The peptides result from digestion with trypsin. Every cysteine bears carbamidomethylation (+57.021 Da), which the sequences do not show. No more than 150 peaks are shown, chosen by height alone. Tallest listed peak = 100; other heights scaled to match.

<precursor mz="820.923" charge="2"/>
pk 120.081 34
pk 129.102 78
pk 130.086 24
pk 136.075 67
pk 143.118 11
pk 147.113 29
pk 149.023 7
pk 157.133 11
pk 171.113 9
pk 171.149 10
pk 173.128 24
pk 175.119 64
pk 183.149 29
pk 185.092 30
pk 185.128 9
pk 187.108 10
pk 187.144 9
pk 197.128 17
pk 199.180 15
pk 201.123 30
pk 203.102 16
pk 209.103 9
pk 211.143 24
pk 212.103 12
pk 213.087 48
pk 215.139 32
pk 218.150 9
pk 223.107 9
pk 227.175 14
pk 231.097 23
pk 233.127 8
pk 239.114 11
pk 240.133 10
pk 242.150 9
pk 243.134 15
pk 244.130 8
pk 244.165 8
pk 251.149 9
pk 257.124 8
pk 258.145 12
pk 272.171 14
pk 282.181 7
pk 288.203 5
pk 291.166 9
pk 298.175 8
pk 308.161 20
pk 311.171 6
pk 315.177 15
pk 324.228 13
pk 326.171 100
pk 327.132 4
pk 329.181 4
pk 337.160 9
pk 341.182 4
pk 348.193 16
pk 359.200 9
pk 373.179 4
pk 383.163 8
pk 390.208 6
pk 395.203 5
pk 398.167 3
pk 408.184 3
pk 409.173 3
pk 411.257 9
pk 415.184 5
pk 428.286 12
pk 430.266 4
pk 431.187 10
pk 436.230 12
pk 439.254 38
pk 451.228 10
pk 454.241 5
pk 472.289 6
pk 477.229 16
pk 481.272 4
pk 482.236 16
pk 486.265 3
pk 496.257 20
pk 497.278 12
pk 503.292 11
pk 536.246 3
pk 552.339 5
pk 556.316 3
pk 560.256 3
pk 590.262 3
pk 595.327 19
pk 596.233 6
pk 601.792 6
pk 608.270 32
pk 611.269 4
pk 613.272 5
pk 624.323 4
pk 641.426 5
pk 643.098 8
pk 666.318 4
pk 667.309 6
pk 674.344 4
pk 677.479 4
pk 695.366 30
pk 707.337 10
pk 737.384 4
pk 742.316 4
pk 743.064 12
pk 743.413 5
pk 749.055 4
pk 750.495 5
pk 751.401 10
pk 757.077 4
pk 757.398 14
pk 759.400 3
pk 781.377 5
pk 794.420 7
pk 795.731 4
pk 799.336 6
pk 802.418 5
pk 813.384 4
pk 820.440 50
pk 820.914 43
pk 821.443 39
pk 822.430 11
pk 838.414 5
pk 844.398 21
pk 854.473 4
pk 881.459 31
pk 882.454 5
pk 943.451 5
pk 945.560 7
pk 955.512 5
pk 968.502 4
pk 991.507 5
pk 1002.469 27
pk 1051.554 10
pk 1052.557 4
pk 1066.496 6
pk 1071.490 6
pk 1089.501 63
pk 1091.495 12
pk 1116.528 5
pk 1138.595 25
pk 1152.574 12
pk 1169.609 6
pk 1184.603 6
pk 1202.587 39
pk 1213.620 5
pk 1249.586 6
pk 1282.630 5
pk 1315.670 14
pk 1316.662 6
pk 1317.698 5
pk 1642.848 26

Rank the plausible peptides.
DPILLSGTHVMEGSGK
ID confidence: 0.99

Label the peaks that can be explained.
326.171 (b(3)), 129.102 (y(1)-H2O), 1089.501 (y(11)), 213.087 (b(2)), 820.914 (parent++), 1202.587 (y(12)), 439.254 (b(4)), 608.270 (y(6)), 185.092 (a(2)), 147.113 (y(1)), 1002.469 (y(10)), 130.086 (y(1)-NH3), 844.398 (y(8)), 308.161 (b(3)-H2O), 477.229 (y(5)), 348.193 (y(4)), 1315.670 (y(13)), 324.228 (internal-PIL), 258.145 (internal-LSG), 187.108 (y(2)-NH3), 707.337 (y(7)), 240.133 (internal-LSG-H2O), 291.166 (y(3)), 411.257 (a(4)), 298.175 (a(3)), 1071.490 (y(11)-H2O), 1316.662 (y(13) iso1), 601.792 (y(12)++), 395.203 (internal-GTHV), 552.339 (b(5)), 536.246 (y(11)-H2O++), 590.262 (y(6)-H2O)
Likely interfering peptide: NPDAYHTCYSLSGLSVAQHSPR (3+), giving 175.119 (y(1)), 212.103 (b(2)), 272.171 (y(2)), 327.132 (b(3)), 398.167 (b(4)), 624.323 (y(5)), 799.336 (b(7)), 881.459 (y(8)), 1138.595 (y(11))